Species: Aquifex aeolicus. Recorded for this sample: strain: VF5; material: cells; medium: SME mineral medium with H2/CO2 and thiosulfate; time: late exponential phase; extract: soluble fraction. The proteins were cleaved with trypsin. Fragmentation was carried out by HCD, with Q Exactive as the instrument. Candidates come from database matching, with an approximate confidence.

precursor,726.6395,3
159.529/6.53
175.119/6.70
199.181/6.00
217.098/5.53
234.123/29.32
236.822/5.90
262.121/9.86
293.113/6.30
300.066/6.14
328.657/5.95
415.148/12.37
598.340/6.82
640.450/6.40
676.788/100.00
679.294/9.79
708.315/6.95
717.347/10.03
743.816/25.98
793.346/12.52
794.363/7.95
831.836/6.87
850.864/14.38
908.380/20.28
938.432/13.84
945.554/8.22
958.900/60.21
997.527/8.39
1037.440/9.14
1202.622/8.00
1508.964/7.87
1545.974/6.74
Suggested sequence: NFTDDVEFSC[+57.0215]EDATRSER - 90%
PTMs: carbamidomethylation on C10
Theoretical neutral mass: 2176.8967 Da
Precursor error: -0.0 ppm
Matched intensity: 42%
Backbone bonds with an ion: 7 of 17
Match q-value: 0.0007
From protein: 2-isopropylmalate synthase (leuA, O67862)
Position in protein: 131-148
Order not shown by the fragments: N1-F2, F8-E17
Explained peaks:
175.119 → y1+
234.123 → a2+
262.121 → b2+
679.294 → y11++
743.816 → y12++
793.346 → y13++
850.864 → y14++
908.380 → y15++
958.900 → y16++